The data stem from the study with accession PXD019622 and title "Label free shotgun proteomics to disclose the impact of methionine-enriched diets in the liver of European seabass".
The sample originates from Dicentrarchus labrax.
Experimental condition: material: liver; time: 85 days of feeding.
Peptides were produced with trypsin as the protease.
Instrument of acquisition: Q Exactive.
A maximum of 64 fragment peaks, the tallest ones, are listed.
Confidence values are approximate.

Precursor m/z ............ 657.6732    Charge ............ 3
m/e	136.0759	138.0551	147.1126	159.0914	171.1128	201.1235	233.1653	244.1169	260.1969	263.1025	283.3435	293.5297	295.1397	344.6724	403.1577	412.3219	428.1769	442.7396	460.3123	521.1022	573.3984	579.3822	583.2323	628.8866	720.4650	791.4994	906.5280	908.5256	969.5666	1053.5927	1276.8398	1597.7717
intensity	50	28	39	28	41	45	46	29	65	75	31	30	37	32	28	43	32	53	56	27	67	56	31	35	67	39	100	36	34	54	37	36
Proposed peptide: GGPTDTEFLFDAFISLIK [99%]
Mods: none; Molecular formula: C93H139N19O28; Precursor mass error: -3.0 ppm; Backbone bonds with an ion: 9 of 17; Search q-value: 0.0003; From protein: Carbamoyl-phosphate synthase [ammonia], mitochondrial (cps1, A0A8C4GJF9); Position in protein: 407-424
Peak labels: 147.1126 = y1, 260.1969 = y2, 295.1397 = b4-H2O, 428.1769 = b5, 460.3123 = y4, 573.3984 = y5, 720.4650 = y6, 791.4994 = y7, 906.5280 = y8, 1053.5927 = y9